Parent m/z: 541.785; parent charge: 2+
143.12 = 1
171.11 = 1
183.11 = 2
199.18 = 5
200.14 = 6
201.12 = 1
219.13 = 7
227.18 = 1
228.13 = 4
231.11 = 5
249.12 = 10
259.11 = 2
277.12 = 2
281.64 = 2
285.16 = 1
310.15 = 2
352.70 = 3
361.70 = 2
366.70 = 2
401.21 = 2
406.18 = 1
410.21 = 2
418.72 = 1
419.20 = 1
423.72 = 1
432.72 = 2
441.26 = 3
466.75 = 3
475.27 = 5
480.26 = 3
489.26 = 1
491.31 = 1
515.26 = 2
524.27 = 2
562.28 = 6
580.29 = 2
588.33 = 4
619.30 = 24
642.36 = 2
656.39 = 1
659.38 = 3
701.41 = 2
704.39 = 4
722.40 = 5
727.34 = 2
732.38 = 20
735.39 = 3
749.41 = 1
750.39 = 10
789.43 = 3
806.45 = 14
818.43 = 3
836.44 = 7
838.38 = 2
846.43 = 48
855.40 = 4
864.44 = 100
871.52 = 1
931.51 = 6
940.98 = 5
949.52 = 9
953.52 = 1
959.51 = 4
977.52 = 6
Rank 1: EFFRGLNIS
Probability correct: 0.99
PTMs: none
Molecular formula: C50H75N13O14
Theoretical neutral mass: 1081.5556 Da
Matched intensity: 81%
Cleavages seen: 7 of 8
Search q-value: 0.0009
Taxon: Homo sapiens
Order not fixed by the main ion series: G5-L6
Peak annotations: 864.44 = b7 | 846.43 = b7-H2O | 619.30 = b5-H2O | 732.38 = b6-H2O | 806.45 = y7 | 249.12 = a2 | 750.39 = b6 | 949.52 = a8 | 836.44 = a7 | 219.13 = y2 | 562.28 = b4-H2O | 200.14 = int(LN-CO) | 977.52 = b8 | 722.40 = a6 | 959.51 = b8-H2O | 228.13 = int(LN) | 480.26 = b8-H2O++ | 789.43 = y7-NH3 | 441.26 = int(RGLN) | 659.38 = y6 | 281.64 = b4-H2O++ | 432.72 = b7++ | 580.29 = b4 | 277.12 = b2 | 259.11 = b2-H2O | 310.15 = b5-H2O++ | 366.70 = b6-H2O++ | 642.36 = y6-NH3 | 285.16 = int(GLN) | 953.52 = y8 | 143.12 = int(GL-CO) | 423.72 = b7-H2O++ | 201.12 = y2-H2O | 406.18 = b3-H2O | 489.26 = b8++ | 171.11 = int(GL)

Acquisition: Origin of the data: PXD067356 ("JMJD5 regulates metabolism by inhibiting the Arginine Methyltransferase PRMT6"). Organisms in this study: Homo sapiens and Mus musculus. Conditions of this sample: genotype: JMJD5 catalytically dead mutant. Protease: trypsin. MS/MS on Orbitrap Fusion Lumos, fragmentation by HCD.